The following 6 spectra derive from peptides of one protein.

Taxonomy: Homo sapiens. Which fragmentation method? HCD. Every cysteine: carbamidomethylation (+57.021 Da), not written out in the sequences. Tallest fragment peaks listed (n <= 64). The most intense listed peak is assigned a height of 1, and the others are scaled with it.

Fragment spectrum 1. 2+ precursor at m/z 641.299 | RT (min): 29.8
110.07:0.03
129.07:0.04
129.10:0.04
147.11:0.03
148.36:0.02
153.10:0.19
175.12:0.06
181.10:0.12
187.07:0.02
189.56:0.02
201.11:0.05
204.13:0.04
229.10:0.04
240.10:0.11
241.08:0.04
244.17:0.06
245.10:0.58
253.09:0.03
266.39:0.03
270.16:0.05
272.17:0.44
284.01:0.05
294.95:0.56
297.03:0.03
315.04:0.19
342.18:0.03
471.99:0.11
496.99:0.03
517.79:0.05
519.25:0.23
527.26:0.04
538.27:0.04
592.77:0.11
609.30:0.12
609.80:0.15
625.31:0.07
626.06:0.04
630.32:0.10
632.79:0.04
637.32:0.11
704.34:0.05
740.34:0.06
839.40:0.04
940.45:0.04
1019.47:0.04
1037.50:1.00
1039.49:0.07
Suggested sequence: PM(ox)PTVDSHEPR
Probability correct: 0.99
Fragment annotation:
- y1, 175.12
- y2, 272.17
- y4, 538.27
- y5, 625.31
- y6, 740.34
- y7, 839.40
- y8, 940.45
- y9, 1037.50
- y9++, 519.25
- y10++, 592.77
- b2, 245.10
- b2-CH4SO, 181.10
- p-CH4SO++, 609.30
- Imm-H, 110.07
- p-CH4SO++ isotope, 609.80

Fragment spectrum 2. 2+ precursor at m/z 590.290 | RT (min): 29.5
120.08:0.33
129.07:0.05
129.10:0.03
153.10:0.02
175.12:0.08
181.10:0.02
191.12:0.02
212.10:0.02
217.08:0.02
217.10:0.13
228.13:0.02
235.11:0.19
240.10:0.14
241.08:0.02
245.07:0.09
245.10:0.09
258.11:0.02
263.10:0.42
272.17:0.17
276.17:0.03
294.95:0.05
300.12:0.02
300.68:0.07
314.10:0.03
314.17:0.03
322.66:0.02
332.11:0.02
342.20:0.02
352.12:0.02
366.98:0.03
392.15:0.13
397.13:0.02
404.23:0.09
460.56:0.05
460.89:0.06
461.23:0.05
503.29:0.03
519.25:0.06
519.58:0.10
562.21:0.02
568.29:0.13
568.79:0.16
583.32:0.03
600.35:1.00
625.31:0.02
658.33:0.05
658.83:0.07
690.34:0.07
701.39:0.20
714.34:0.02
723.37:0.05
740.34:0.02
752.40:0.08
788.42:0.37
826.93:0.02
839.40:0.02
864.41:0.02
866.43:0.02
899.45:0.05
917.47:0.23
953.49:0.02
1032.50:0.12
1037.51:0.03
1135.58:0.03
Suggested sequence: FDESTPVQTR
Probability correct: 0.90
Fragment annotation:
- y1, 175.12
- y2, 276.17
- y3, 404.23
- y4, 503.29
- y5, 600.35
- y5++, 300.68
- y6, 701.39
- y7, 788.42
- y8, 917.47
- y9, 1032.50
- b2, 263.10
- b3, 392.15
- y5-NH3, 583.32
- y6-H2O++, 342.20
- y8-H2O, 899.45
- b5-H2O, 562.21
- a2, 235.11
- internal ES, 217.08
- internal VQ, 228.13
- internal DES-H2O, 314.10
- internal DES, 332.11
- Imm-F, 120.08

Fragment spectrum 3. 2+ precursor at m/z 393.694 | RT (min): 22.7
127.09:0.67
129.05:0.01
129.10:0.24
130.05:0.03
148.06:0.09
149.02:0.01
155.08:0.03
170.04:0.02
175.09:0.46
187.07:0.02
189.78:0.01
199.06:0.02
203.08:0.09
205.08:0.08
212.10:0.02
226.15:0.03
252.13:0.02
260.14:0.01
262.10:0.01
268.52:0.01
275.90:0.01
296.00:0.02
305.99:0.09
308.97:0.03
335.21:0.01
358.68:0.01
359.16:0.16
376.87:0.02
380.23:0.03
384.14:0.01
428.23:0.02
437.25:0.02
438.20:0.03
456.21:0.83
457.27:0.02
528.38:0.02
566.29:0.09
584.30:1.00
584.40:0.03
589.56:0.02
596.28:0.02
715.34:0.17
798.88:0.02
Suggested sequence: AMKPPGGE
Probability correct: 0.99
Fragment annotation:
- y1, 148.06
- y2, 205.08
- y3, 262.10
- y4, 359.16
- y5, 456.21
- y6, 584.30
- y7, 715.34
- b2, 203.08
- b4, 428.23
- y1-H2O, 130.05
- y2-H2O, 187.07
- y5-H2O, 438.20
- y6-H2O, 566.29
- a2, 175.09
- internal PG-CO, 127.09
- internal PG, 155.08
- internal PGG, 212.10
- internal KP, 226.15
- internal PPG, 252.13
- internal MK, 260.14
- internal KPPG, 380.23

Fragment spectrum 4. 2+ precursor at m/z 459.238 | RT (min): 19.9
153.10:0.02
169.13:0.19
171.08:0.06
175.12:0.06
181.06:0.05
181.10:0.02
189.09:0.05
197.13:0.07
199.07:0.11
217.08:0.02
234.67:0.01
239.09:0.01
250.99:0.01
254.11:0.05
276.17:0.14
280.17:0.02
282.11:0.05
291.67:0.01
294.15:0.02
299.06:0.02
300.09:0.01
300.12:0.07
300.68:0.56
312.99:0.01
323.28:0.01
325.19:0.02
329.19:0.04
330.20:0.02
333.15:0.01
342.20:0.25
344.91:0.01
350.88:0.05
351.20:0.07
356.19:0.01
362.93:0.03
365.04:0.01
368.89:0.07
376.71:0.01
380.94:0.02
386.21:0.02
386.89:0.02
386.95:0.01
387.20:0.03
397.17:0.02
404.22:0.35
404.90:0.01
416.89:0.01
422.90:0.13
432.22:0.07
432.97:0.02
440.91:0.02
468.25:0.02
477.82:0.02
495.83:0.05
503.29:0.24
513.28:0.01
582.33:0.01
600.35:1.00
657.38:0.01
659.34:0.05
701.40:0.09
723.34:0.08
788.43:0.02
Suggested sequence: ESTPVQTR
Probability correct: 0.99
Fragment annotation:
- y1, 175.12
- y2, 276.17
- y3, 404.22
- y4, 503.29
- y5, 600.35
- y5++, 300.68
- y6, 701.40
- y6++, 351.20
- y7, 788.43
- b2, 217.08
- y3-H2O, 386.21
- y3-NH3, 387.20
- y5-H2O, 582.33
- y5-H2O++, 291.67
- y6-H2O++, 342.20
- b2-H2O, 199.07
- b3-H2O, 300.12
- b4-H2O, 397.17
- a2, 189.09
- internal PV-CO, 169.13
- internal PV, 197.13
- internal PVQ, 325.19

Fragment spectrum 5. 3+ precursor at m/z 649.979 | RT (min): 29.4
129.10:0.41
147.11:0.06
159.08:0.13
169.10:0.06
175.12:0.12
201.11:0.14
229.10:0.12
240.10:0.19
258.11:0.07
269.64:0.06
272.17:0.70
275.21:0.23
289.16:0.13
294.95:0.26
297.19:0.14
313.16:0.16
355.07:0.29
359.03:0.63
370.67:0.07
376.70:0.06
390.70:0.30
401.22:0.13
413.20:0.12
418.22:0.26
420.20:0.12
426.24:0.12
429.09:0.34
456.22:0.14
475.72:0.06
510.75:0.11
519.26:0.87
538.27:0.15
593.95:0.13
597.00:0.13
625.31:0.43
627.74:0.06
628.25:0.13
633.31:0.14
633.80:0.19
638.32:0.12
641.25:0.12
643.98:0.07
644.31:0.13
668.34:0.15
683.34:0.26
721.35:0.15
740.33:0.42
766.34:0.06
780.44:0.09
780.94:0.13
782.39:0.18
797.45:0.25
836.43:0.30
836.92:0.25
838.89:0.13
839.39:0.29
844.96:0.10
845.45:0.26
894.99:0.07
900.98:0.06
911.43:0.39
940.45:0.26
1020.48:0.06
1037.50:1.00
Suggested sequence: PAKEQEPMPTVDSHEPR
Probability correct: 0.99
Fragment annotation:
- y1, 175.12
- y2, 272.17
- y3, 401.22
- y4, 538.27
- y4++, 269.64
- y5, 625.31
- y5++, 313.16
- y6, 740.33
- y6++, 370.67
- y7++, 420.20
- y8, 940.45
- y9, 1037.50
- y9++, 519.26
- y11++, 633.31
- y15+++, 593.95
- b2, 169.10
- b3, 297.19
- b4, 426.24
- b6, 683.34
- b7++, 390.70
- b8, 911.43
- b8++, 456.22
- b15++, 838.89
- y9-NH3, 1020.48
- p-H2O+++, 643.98
- internal PM-CO, 201.11
- internal PM, 229.10
- internal EQ-H2O, 240.10
- internal EQ, 258.11
- internal PTVD, 413.20
- y11++ isotope, 633.80
- p-H2O+++ isotope, 644.31

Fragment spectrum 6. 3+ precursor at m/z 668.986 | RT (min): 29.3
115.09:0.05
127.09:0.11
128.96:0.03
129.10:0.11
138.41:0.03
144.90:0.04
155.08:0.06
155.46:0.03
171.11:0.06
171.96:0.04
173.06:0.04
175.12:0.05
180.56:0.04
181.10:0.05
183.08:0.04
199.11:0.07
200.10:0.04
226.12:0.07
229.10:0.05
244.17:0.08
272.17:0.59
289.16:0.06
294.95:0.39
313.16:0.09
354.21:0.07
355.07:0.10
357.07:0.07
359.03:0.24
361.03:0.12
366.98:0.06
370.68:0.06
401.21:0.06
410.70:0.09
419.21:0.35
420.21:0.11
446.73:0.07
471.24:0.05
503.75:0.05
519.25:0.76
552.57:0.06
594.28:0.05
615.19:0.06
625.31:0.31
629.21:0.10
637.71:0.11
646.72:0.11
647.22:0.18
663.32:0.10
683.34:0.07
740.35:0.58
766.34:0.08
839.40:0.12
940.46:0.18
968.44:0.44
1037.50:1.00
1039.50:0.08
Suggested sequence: GPAKEQEPMPTVDSHEPR
Probability correct: 0.99
Fragment annotation:
- y1, 175.12
- y2, 272.17
- y3, 401.21
- y5, 625.31
- y5++, 313.16
- y7, 839.40
- y7++, 420.21
- y8, 940.46
- y9, 1037.50
- y9++, 519.25
- b2, 155.08
- b3, 226.12
- b4, 354.21
- b7, 740.35
- b7++, 370.68
- b8++, 419.21
- b9, 968.44
- b6-NH3, 594.28
- b8-NH3++, 410.70
- a2, 127.09
- p-NH3+++, 663.32
- internal PT-CO, 171.11
- internal PT-H2O, 181.10
- internal PT, 199.11
- internal PM, 229.10
- internal PAKEQE, 683.34

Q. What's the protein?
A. Jupiter microtubule associated homolog 2 (JPT2, Q9H910).

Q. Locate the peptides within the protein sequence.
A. AMKPPGGE (16-23), FDESTPVQTR (72-81), ESTPVQTR (74-81), GPAKEQEPMPTVDSHEPR (149-166), PAKEQEPMPTVDSHEPR (150-166), PMPTVDSHEPR (156-166).

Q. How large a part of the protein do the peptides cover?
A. Sequence coverage is 19% (36 of 190 residues).